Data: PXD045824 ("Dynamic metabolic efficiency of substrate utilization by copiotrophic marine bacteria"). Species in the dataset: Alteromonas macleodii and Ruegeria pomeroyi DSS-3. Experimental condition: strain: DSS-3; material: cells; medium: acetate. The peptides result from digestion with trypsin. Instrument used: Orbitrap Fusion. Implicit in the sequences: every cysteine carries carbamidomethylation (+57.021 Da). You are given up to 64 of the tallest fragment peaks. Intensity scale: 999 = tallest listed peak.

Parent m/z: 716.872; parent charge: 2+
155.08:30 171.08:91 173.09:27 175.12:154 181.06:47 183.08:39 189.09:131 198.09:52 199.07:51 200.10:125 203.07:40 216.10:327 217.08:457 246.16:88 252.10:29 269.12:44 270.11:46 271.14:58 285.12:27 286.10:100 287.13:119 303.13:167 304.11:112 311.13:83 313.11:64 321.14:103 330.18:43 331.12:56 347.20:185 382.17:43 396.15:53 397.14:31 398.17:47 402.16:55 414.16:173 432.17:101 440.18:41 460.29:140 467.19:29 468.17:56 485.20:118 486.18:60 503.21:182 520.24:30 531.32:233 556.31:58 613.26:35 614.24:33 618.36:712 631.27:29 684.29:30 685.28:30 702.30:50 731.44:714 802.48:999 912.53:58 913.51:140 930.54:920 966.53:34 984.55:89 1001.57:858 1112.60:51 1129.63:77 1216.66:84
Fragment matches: y8+ at 802.48, y9+ at 930.54, y10+ at 1001.57, y7+ at 731.44, y6+ at 618.36, b2+ at 217.08, SQ internal at 216.10, y5+ at 531.32, y3+ at 347.20, b5+ at 503.21, b4-H2O+ at 414.16, y1+ at 175.12, y4+ at 460.29, y9-NH3+ at 913.51, a2+ at 189.09, QA internal at 200.10, SQA internal at 287.13, b5-H2O+ at 485.20, b3+ at 304.11, b4+ at 432.17, b3-H2O+ at 286.10, y10-NH3+ at 984.55, y2+ at 246.16, y12+ at 1216.66, y11+ at 1129.63, DSQ-H2O internal at 313.11, b5-NH3+ at 486.18, y9-H2O+ at 912.53, y11-H2O++ at 556.31, AQA internal at 271.14, DSQ internal at 331.12, DSQA internal at 402.16, SQ-H2O internal at 198.09, y11-NH3+ at 1112.60, b2-H2O+ at 199.07, b7+ at 702.30, SQA-H2O internal at 269.12, y3-NH3+ at 330.18, DS internal at 203.07, b6-H2O+ at 613.26, b6-NH3+ at 614.24, b7-NH3+ at 685.28, TA-H2O internal at 155.08, b7-H2O+ at 684.29, b6+ at 631.27, TA internal at 173.09
Top hit: TDSQAQALSALTAR
Conf.: confident
PTMs: none | Calculated monoisotopic mass: 1431.7318 Da | Intensity explained: 89% | Source protein: Mitochondrial inner membrane protein (SPO3852, Q5LLR9) | Position in protein: 222-235